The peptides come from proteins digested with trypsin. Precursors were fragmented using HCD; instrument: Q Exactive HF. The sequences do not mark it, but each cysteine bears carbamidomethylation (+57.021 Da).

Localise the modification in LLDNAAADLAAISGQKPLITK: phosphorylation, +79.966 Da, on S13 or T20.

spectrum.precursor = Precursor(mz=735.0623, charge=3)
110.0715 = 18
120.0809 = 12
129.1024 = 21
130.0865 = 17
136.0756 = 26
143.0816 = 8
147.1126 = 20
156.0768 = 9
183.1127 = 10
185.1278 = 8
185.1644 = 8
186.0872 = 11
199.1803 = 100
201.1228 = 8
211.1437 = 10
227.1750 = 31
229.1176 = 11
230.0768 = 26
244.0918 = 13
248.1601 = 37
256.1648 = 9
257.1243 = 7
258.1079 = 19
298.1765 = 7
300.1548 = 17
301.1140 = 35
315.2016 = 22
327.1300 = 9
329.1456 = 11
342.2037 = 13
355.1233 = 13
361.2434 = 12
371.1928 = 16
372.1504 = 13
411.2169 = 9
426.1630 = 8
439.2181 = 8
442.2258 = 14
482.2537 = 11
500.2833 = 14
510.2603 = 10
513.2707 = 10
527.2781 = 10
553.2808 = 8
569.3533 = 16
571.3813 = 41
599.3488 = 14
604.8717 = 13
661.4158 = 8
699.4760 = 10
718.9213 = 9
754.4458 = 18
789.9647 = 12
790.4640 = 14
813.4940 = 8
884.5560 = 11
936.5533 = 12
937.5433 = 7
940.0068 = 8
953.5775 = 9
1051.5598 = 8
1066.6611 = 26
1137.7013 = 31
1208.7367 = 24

The site is S13, that is, LLDNAAADLAAIS[Phospho]GQKPLITK. Localization to S13 is in line with y2 at 248.1601, y3 at 361.2434 and y5 at 571.3813; localization to T20 is not.

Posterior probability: 99%
Assigned peaks: 129.1024: y1-H2O; 130.0865: y1-NH3; 143.0816: int(AA); 147.1126: y1; 185.1278: int(LA); 186.0872: int(NA); 199.1803: a2; 201.1228: int(LD-CO); 211.1437: int(PL); 227.1750: b2; 229.1176: int(LD); 230.0768: int(DN); 248.1601: y2; 256.1648: int(LAA); 257.1243: int(NAA); 258.1079: int(AAD); 300.1548: int(ADL); 301.1140: int(DNA); 329.1456: int(AAAD); 342.2037: b3; 361.2434: y3; 371.1928: int(AADL); 372.1504: int(DNAA); 439.2181: b4-NH3; 510.2603: b5-NH3; 527.2781: b5; 569.3533: y11-H3PO4++; 571.3813: y5; 604.8717: y12-H3PO4++; 661.4158: y13-H3PO4++; 699.4760: y6; 718.9213: y14-H3PO4++; 754.4458: y15-H3PO4++; 789.9647: y16-H3PO4++; 790.4640: y16-H3PO4++ isotope; 884.5560: y8; 953.5775: y9-H3PO4; 1051.5598: y9; 1066.6611: y10-H3PO4; 1137.7013: y11-H3PO4; 1208.7367: y12-H3PO4